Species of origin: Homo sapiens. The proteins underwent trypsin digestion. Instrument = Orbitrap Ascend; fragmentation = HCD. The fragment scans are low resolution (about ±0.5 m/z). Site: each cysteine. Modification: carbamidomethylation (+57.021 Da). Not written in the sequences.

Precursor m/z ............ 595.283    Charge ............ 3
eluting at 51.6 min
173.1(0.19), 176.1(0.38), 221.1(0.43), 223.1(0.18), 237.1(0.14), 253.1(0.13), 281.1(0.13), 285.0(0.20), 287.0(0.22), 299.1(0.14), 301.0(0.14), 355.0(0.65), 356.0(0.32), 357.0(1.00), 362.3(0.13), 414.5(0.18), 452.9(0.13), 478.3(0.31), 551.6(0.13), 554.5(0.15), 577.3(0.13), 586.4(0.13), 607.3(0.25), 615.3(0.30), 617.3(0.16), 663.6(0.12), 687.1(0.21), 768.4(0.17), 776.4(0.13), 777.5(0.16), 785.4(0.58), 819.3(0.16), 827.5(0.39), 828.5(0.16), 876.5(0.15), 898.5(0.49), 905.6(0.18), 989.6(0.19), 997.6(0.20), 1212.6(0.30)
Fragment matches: 478.3 (y3 +CYK(+8.01)); 615.3 (y4 +H); 785.4 (y6 +GL); 898.5 (y7 +L); 997.6 (y8 +V); 1212.6 (y10 +SQ); 687.1 (y11++ +C); 819.3 (y13++ +TY); 221.1 (a2); 768.4 (y12++ or y6-NH3)
Assignment: FTYCSQVLGLHCYK(+8.01)
Confidence: secure
Backbone bonds with an ion: 8 of 13; From protein: E3 ubiquitin/ISG15 ligase TRIM25 (TRIM25, Q14258); Precursor neutral mass: 1782.827 Da; Order not shown by the fragments: T2-Y3, S5-Q6, G9-L10, C12-K14